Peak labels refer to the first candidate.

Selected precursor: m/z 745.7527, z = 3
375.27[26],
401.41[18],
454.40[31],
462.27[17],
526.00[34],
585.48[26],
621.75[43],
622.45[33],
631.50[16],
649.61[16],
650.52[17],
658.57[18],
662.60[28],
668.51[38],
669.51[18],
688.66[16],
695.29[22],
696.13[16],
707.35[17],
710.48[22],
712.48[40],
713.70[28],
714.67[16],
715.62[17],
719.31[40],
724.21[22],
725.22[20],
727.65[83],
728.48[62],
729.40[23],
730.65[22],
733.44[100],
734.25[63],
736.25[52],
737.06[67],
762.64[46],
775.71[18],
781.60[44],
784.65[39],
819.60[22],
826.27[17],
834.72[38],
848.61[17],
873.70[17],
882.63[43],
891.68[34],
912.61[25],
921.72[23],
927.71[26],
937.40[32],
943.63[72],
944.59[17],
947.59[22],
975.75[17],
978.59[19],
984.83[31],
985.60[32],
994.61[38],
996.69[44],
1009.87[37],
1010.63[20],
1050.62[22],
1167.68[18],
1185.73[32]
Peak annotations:
- 454.40: y4
- 668.51: y6
- 781.60: y7
- 912.61: y8
- 1185.73: y11
- 762.64: y14^2
- 819.60: y15^2
- 712.48: b6
- 1050.62: b9
- 526.00: b9^2
- 662.60: b12^2
- 784.65: b14^2
- 891.68: b16^2
- 996.69: b18^2
- 1167.68: y11-18
- 775.71: b14-18^2
- 669.51: y6 13C
First choice: KELNLNPQIN(deam)GTMLTIPIPK, probability 95%
PTMs: deamidation on N10
Formula: C100H171N25O30S
Precursor mass error: +0.8 ppm
Cleavages seen: 8 of 19
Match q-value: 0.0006
Order not shown by the fragments: K1-L5, P7-I9, N10-T12, T15-I16, P17-I18, P19-K20

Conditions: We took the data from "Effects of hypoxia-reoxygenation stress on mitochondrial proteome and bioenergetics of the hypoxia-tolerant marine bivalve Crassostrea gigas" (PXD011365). Sample source (organism): Magallana gigas. Sample conditions: material: gill mitochondria; extract: phosphoprotein-enriched mitochondrial proteins. Digestion was done with trypsin. The fragment scans are low resolution (about ±0.5 m/z).